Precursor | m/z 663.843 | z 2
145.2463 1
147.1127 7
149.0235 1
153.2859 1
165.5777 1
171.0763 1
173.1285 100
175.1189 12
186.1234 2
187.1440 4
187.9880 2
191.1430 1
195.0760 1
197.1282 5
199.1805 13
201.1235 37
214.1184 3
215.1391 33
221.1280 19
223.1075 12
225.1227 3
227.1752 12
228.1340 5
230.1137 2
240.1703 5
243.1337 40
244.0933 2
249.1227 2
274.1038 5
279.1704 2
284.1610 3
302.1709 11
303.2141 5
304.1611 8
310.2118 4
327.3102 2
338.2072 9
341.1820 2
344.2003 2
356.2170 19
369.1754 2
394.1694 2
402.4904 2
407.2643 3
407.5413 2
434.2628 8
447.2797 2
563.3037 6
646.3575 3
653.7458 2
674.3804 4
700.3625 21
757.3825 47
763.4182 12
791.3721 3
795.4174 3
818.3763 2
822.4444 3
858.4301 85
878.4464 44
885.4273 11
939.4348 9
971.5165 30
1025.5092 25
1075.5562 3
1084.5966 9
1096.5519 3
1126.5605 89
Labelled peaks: y1 at 147.1127; a2 at 173.1285; b2 at 201.1235; LE-CO internal at 215.1391; TF-CO internal at 221.1280; LE-H2O internal at 225.1227; LE internal at 243.1337; TF internal at 249.1227; b3-H2O at 284.1610; b3 at 302.1709; y4 at 434.2628; y5 at 563.3037; y7 at 763.4182; y8 at 878.4464; y9 at 1025.5092; y10 at 1126.5605
Proposed peptide: TVTFDSLESSIK
Chance of being right: 0.99
Formula: C58H95N13O22 | Monoisotopic mass: 1325.6715 Da | Matched intensity: 52% | Bonds covered: 7 of 11 | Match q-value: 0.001 | Protein: Polyribonucleotide nucleotidyltransferase 1, mitochondrial (Pnpt1, Q8K1R3) | Residues: 396-407 | Neutral mass: 1325.671 Da | Termini: one end was not made by the enzyme | Residues the ladder does not order: T1-V2, S6-L7, S9-I11

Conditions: This one is from Mus musculus. The sample: material: RNA pull-down eluate from differentiated neuronal cell lysate; extract: desthiobiotinylated RNA affinity purification. Peptides were produced with trypsin as the protease. Measured on Q Exactive HF. The peak lists were processed by MaxQuant, which moves fragments of known charge to their 1+ m/z.